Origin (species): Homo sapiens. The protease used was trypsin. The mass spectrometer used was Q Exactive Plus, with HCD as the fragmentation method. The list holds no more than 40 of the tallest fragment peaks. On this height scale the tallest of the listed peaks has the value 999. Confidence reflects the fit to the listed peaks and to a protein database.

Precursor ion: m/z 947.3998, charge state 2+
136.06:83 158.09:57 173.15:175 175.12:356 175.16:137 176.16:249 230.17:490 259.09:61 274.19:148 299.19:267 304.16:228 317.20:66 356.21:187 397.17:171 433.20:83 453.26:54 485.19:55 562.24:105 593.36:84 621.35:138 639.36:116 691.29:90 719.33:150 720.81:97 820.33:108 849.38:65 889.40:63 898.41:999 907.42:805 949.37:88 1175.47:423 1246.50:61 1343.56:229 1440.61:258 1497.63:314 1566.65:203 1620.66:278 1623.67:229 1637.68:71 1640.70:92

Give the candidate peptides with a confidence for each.
[TMT6plex]-S[Phospho]GPPAPEEEEEEER - 99%

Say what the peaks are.
158.09  y_1-NH3
175.12  y_1
230.17  intact tag
259.09  internal EE
304.16  y_2
356.21  b_2-H3PO4
397.17  b_1
433.20  y_3
453.26  b_3-H3PO4
485.19  internal PEEE
562.24  y_4
621.35  b_5-H3PO4
691.29  y_5
719.33  b_5
720.81  y_12(2+)
820.33  y_6
898.41  p-H3PO4(2+)
949.37  y_7
1175.47  y_9
1246.50  y_10
1343.56  y_11
1440.61  y_12
1497.63  y_13

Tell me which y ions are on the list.
y1, y2, y3, y4, y5, y6, y7, y9, y10, y11, y12 and y13.

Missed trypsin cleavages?
Zero missed sites.